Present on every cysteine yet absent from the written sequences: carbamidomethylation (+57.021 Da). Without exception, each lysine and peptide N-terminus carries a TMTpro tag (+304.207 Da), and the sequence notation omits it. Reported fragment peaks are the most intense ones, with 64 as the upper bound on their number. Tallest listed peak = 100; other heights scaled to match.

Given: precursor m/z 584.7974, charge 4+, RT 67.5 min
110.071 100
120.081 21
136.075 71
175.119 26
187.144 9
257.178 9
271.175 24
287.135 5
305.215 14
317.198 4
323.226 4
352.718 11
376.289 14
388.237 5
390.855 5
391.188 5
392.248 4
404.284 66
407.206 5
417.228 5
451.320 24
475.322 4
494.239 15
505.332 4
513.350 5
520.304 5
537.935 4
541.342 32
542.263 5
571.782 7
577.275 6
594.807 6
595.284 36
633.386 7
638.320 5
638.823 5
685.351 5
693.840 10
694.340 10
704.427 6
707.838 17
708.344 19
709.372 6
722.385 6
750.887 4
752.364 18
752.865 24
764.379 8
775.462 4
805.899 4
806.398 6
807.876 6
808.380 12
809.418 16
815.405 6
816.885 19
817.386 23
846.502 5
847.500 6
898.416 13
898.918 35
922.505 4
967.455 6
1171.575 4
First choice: unknown
Precursor neutral mass: 2335.160 Da

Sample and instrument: Taxon: Homo sapiens. The sample: material: cells. The sample was digested using trypsin. Fragmentation type: HCD.